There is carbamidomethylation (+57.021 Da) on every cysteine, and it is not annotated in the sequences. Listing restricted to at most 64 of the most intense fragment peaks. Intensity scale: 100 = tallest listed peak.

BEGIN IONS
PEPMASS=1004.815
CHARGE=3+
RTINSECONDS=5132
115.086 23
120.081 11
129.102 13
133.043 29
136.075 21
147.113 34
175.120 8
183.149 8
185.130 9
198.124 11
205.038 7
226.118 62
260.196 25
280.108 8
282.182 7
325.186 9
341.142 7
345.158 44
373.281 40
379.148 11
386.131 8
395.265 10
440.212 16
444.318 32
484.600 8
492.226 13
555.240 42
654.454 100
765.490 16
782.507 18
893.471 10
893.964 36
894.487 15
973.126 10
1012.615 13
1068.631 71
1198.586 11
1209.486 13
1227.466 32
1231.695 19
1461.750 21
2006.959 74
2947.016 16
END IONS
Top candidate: IACFIDDM(+15.99)NMPQVDDYGTQQPIALLK (weak, 55%); alternatively IACFIDDMNM(+15.99)PQVDDYGTQQPIALLK (weak, 40%)
Same sequence; the site is what is uncertain.
Source protein: Dynein-1, subspecies f (Dhc98D, Q9VAV5)
Position in protein: 3074-3099
Species: Drosophila melanogaster
Observed mass: 3011.423 Da
Annotated peaks (top candidate): 654.454 (y6), 1068.631 (y10), 226.118 (internal PQ), 345.158 (b3), 555.240 (internal PQVDD), 373.281 (y3), 147.113 (y1), 444.318 (y4), 1227.466 (b10), 133.043 (imm. C(cam)), 260.196 (y2), 136.075 (imm. Y), 1461.750 (y13), 1231.695 (y11), 782.507 (y7), 440.212 (internal PQVD), 765.490 (y7-17), 1209.486 (b10-18), 129.102 (y1-18), 492.226 (b4), 120.081 (imm. F), 198.124 (internal PQ-28), 893.471 (y16^2), 395.265 (internal PIAL), 325.186 (internal PQV), 185.130 (b2), 282.182 (internal PIA)

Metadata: Organism: Drosophila melanogaster. The peptides result from digestion with trypsin. Instrument | Q Exactive.